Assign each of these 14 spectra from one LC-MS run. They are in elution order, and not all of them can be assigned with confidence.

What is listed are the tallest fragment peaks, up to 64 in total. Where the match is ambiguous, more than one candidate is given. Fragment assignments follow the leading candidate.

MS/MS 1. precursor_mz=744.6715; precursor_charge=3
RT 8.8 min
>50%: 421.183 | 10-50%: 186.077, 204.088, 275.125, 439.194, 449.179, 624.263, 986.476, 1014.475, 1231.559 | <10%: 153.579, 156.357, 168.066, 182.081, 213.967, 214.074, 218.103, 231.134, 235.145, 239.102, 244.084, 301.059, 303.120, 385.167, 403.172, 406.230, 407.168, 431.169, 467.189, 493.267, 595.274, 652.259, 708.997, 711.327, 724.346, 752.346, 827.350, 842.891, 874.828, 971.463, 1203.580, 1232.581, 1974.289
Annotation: none made
Rank 1: unidentified

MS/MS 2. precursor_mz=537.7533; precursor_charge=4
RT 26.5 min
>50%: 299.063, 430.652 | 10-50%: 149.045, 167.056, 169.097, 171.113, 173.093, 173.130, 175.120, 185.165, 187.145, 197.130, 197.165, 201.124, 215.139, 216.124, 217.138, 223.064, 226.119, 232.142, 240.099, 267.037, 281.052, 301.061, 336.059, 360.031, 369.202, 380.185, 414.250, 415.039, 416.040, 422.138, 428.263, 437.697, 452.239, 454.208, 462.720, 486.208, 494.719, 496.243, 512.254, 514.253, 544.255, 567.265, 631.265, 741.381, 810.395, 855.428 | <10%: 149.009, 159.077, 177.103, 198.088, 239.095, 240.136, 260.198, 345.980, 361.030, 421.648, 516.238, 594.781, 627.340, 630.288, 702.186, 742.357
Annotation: none made
Rank 1: no confident match

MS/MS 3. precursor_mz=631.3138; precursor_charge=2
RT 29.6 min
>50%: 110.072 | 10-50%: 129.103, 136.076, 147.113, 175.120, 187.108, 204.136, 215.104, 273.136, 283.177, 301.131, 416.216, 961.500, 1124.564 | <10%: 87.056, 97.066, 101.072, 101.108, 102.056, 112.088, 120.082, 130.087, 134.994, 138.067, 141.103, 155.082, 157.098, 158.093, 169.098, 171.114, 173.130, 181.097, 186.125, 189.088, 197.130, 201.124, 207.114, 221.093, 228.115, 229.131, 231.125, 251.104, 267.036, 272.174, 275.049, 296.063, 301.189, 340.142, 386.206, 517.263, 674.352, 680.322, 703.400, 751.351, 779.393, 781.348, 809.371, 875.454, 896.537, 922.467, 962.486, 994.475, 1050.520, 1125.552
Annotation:
110.072: immonium H
175.120: y1
273.136: a2
961.500: y8
136.076: immonium Y
301.131: b2
1124.564: y9
102.056: immonium E
251.104: internal YS
158.093: y1-NH3
112.088: immonium R-NH3
173.130: internal SI-CO
101.072: immonium Q
201.124: internal SI
674.352: y5
Rank 1: HYSSIEQIER
ID confidence: low

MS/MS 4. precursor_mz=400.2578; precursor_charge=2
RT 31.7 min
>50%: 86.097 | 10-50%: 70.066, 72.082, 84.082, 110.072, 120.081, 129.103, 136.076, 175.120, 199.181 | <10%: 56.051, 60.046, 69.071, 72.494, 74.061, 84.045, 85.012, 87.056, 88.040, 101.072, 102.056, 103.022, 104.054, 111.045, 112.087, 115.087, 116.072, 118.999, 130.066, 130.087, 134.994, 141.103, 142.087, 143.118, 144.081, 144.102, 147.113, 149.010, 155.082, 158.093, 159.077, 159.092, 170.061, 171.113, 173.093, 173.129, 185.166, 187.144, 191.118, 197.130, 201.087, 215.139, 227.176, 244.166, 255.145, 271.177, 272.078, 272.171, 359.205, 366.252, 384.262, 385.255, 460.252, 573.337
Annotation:
86.097: immonium L/I
175.120: y1
199.181: a2
70.066: immonium P
227.176: b2
573.337: y5
74.061: immonium T
158.093: y1-NH3
460.252: y4
255.145: y2-NH3
112.087: immonium R-NH3
60.046: immonium S
272.171: y2
197.130: internal IT-H2O
187.144: internal IT-CO
215.139: internal IT
359.205: y3
Rank 1: LIITSPR
ID confidence: moderate

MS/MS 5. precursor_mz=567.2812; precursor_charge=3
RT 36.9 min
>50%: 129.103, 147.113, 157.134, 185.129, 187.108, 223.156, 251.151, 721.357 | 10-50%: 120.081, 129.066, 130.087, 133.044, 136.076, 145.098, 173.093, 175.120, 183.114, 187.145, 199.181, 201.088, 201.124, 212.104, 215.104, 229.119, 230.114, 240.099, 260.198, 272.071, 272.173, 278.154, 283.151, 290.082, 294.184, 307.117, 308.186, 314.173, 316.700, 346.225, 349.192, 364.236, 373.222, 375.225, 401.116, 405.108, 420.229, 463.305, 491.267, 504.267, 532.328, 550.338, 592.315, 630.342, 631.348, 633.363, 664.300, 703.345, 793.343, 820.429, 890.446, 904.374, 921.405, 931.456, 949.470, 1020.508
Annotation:
129.103: y1-H2O
147.113: y1
251.151: b2
223.156: a2
364.236: b3
463.305: b4
260.198: y2
346.225: b3-H2O
130.087: y1-NH3
532.328: b5-H2O
405.108: internal C[+57.0215]ED
793.343: y6
664.300: y5
904.374: y7-NH3
375.225: y3
921.405: y7
504.267: y4
550.338: b5
133.044: immonium C(cam)
Rank 1: HILVSTQQEC[+57.0215]EDIK
ID confidence: high
Looks chimeric with: LAEVETAAAMK/2 at m/z 567.30, with b2 185.129, y2 278.154, b3 314.173, y3 349.192, y4 420.229, y5 491.267, y6 592.315, y7 721.357, y8 820.429, y9 949.470, y10 1020.508

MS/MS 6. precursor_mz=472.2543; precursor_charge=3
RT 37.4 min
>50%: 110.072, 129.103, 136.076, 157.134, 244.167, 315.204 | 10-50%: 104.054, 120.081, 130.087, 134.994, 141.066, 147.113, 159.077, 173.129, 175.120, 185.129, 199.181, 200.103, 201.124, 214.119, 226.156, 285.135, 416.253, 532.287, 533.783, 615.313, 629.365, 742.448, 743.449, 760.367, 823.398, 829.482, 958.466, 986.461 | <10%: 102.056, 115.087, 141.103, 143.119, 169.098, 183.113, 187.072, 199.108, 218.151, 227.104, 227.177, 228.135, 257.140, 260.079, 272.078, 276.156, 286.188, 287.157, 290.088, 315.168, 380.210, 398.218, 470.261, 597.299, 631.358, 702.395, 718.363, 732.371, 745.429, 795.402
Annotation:
129.103: y1-H2O
110.072: immonium H
147.113: y1
120.081: immonium F
130.087: y1-NH3
285.135: b2
532.287: y4
398.218: b3
257.140: a2
631.358: y5
380.210: b3-H2O
702.395: y6
Rank 1: HFILSDAVNRDK
ID confidence: high
Not ruled out: AIYPDREVPEPK at M+1 (very low)

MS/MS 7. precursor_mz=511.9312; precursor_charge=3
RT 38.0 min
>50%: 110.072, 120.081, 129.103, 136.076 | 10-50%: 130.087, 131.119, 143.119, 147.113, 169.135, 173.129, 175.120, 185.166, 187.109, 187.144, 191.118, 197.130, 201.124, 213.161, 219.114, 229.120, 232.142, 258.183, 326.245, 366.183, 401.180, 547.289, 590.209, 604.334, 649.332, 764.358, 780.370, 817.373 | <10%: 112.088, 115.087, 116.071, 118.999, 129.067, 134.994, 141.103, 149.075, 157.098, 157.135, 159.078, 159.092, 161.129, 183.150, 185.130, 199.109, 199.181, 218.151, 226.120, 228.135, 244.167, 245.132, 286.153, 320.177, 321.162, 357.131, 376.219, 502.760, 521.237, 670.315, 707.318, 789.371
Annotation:
129.103: y1-H2O
147.113: y1
130.087: y1-NH3
817.373: b7
401.180: b3
604.334: y5
376.219: y3
286.153: b2
670.315: b6-H2O
112.088: immonium R-NH3
Rank 1: REDISSEIVETQK
ID confidence: moderate

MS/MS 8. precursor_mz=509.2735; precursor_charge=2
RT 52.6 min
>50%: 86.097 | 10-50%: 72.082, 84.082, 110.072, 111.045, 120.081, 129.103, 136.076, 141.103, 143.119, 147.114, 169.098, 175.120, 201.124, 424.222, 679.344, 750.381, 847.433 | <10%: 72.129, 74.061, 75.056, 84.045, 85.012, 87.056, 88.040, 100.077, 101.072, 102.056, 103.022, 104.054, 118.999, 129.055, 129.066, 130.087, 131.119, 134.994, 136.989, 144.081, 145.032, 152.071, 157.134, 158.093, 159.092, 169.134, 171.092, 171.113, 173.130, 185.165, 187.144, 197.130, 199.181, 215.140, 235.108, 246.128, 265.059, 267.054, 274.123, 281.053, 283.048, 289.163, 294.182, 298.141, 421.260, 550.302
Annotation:
86.097: immonium L/I
120.081: immonium F
143.119: a2
750.381: y6
72.082: immonium V
141.103: internal PA-CO
679.344: y5
169.098: internal PA
175.120: y1
424.222: y7^2
847.433: y7
84.045: immonium E-H2O
550.302: y4
102.056: immonium E
171.113: b2
421.260: y3
158.093: y1-NH3
298.141: internal PAE
Rank 1: GIPAEEVFR
ID confidence: high

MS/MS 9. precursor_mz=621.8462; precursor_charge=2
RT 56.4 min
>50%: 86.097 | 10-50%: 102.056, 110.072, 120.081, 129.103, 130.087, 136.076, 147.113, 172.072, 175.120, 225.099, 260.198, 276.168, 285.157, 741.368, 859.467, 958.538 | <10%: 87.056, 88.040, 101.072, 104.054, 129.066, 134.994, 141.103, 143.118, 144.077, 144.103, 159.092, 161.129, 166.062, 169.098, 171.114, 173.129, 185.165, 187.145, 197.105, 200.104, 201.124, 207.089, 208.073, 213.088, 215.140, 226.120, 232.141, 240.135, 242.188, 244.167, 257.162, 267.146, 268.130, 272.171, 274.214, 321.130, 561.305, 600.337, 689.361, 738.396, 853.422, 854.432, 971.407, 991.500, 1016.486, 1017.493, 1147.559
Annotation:
86.097: immonium L/I
172.072: b2
276.168: y2
285.157: b3
859.467: y8
958.538: y9
175.120: y1
101.072: immonium Q
561.305: y5
144.077: a2
87.056: a1
689.361: y6
268.130: b3-NH3
257.162: a3
88.040: immonium D
267.146: b3-H2O
Rank 1: NGIVGIQGIDTR
ID confidence: high

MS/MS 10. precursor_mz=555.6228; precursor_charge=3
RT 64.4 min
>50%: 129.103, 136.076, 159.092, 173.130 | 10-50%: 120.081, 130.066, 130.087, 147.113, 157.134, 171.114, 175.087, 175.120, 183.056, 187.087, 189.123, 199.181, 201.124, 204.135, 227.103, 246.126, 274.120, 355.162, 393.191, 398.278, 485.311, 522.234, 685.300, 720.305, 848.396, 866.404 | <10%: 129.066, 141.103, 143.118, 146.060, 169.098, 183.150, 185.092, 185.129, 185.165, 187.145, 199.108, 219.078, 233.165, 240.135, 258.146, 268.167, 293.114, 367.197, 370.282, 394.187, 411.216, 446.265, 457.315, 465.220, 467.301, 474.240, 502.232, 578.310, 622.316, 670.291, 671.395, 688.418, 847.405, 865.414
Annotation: none made
Rank 1: unassigned

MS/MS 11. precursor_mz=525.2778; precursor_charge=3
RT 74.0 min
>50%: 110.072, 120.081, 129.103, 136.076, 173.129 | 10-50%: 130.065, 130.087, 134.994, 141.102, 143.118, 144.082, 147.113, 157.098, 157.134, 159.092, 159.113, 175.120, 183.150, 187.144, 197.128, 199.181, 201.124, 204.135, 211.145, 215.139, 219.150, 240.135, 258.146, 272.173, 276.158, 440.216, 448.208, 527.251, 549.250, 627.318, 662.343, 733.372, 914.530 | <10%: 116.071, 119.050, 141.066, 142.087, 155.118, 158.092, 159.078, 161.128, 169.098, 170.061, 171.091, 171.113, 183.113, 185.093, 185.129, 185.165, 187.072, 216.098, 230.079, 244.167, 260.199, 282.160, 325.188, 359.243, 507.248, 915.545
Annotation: none made
Rank 1: unassigned

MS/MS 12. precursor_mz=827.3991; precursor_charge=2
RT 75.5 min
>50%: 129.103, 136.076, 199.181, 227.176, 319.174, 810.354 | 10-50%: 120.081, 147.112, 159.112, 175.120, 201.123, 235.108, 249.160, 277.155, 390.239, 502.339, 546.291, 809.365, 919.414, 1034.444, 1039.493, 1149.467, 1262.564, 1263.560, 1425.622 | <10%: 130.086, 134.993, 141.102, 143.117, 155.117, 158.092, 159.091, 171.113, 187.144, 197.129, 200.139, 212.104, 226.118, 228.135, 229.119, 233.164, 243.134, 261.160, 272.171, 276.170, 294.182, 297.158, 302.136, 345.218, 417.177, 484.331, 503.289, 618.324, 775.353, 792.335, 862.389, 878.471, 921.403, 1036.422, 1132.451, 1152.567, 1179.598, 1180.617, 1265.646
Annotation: none made
Rank 1: no peptide assigned
Seems to contain ions of: ILYLDDGSNDREEL/2 at m/z 826.40, with b2 227.176, b3 390.239, y4 546.291, y6 775.353, y7 862.389, y8 919.414, y9 1034.444, y10 1149.467, y12 1425.622

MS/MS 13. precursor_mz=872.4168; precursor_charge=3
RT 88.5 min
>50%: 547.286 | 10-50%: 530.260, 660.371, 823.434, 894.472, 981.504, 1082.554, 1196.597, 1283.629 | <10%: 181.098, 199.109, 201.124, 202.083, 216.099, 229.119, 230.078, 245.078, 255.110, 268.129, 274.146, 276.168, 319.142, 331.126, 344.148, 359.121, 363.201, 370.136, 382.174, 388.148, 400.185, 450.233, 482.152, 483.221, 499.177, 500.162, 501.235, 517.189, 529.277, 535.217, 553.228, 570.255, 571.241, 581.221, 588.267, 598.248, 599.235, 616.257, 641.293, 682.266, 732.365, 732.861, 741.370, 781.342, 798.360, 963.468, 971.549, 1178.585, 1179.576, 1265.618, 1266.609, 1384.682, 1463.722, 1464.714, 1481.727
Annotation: none made
Rank 1: no confident match

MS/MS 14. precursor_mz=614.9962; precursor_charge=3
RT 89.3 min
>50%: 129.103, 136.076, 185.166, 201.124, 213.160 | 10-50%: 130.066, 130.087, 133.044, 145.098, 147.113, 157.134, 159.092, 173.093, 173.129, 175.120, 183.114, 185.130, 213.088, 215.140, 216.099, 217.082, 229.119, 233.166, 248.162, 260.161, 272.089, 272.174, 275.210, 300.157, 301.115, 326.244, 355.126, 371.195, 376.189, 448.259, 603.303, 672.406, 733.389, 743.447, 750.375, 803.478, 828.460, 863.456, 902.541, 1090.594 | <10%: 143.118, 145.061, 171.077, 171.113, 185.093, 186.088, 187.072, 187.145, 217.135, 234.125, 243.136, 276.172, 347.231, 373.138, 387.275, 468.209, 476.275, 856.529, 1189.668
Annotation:
129.103: y1-H2O
147.113: y1
130.087: y1-NH3
275.210: y2
171.113: b2
143.118: a2
Rank 1: IGQDLEDKFDFLFKK
ID confidence: very low

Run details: The study covers Candidatus Kuenenia stuttgartensis and Candidatus Brocadia sapporoensis. The study characterises the surface-layer protein glycosylation of anammox bacteria, mainly Ca. Kuenenia stuttgartiensis, using a new untargeted glycoproteomics approach that bins glycan masses from high-resolution shotgun proteomics data. Enrichment culture biomass and a gel-isolated putative surface-layer protein of Ca. Brocadia sapporoensis were analysed. Recorded for this sample: material: enrichment culture biomass. Proteolysis: trypsin. Instrument and fragmentation method: Q Exactive, HCD.